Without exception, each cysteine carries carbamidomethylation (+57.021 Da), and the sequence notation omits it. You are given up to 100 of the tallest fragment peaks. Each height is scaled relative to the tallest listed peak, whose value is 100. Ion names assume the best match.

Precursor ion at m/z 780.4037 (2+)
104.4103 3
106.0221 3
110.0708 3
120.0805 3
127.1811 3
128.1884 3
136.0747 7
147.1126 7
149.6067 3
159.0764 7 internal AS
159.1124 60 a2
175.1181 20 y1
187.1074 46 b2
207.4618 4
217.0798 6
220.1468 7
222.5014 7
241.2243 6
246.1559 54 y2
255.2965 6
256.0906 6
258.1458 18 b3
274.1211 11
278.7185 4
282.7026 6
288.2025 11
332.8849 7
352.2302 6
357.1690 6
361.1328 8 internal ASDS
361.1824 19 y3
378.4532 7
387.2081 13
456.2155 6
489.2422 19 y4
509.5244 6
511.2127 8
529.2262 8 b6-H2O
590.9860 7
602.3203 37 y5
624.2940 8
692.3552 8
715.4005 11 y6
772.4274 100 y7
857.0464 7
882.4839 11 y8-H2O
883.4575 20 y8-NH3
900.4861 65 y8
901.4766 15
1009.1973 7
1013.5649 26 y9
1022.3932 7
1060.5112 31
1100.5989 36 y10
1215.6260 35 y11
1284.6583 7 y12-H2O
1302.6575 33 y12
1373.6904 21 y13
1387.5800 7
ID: SVASDSLQGLLQDAR - 0.99
Modifications: none | Intensity explained: 72% | Measured neutral mass: 1558.793 Da

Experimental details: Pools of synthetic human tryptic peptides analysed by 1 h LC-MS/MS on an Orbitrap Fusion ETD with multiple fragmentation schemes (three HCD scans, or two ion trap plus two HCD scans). Sample conditions: run type: standard. Fragmented by HCD. The sample consists of synthetic peptides.